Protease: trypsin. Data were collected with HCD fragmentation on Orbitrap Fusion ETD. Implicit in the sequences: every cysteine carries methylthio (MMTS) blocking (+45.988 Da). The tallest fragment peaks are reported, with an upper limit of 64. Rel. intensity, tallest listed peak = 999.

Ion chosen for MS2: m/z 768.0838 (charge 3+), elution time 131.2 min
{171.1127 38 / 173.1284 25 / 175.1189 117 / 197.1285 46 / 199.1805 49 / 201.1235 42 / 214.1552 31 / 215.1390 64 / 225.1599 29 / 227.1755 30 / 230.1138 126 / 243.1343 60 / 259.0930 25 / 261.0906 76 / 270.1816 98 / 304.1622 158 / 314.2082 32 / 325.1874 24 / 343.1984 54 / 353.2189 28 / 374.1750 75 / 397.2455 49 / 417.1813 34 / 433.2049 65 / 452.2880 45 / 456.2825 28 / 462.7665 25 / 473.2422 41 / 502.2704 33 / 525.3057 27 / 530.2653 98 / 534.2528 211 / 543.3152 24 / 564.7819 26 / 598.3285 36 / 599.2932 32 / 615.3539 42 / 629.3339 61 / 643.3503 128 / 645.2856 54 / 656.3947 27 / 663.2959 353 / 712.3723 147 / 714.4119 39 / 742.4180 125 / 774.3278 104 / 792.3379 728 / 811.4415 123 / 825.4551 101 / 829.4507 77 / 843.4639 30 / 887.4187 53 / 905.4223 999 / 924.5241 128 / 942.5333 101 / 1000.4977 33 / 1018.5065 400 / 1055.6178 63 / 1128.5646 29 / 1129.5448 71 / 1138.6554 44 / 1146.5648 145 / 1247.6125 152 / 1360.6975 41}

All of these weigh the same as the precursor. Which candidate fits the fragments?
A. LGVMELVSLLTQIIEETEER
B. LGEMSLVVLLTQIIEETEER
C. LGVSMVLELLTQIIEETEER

Candidate A: LGVMELVSLLTQIIEETEER. Matched b and y ions stand at 19 for A, 15 for B and 16 for C.

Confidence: fairly confident, 90%
Fragment assignments: {"b2": 171.1127, "internal SL-CO": 173.1284, "y1": 175.1189, "internal LT-H2O": 197.1285, "internal LL-CO": 199.1805, "internal SL": 201.1235, "internal LT": 215.1390, "internal LL": 227.1755, "internal TQ": 230.1138, "internal EL": 243.1343, "internal EE": 259.0930, "internal ME": 261.0906, "b3": 270.1816, "y2": 304.1622, "internal SLL": 314.2082, "internal LTQ-H2O": 325.1874, "internal LTQ": 343.1984, "internal MEL": 374.1750, "internal GVME": 417.1813, "y3": 433.2049, "internal LLTQ": 456.2825, "internal VMEL": 473.2422, "a5": 502.2704, "b5": 530.2653, "y4": 534.2528, "y9-H2O^2": 564.7819, "a6": 615.3539, "b6": 643.3503, "y5-H2O": 645.2856, "y5": 663.2959, "b7": 742.4180, "y6-H2O": 774.3278, "y6": 792.3379, "b8-H2O": 811.4415, "b8": 829.4507, "y7-H2O": 887.4187, "y7": 905.4223, "b9-H2O": 924.5241, "b9": 942.5333, "y8-H2O": 1000.4977, "y8": 1018.5065, "b10": 1055.6178, "y9-H2O": 1128.5646, "y9-NH3": 1129.5448, "b11-H2O": 1138.6554, "y9": 1146.5648, "y10": 1247.6125, "y11": 1360.6975}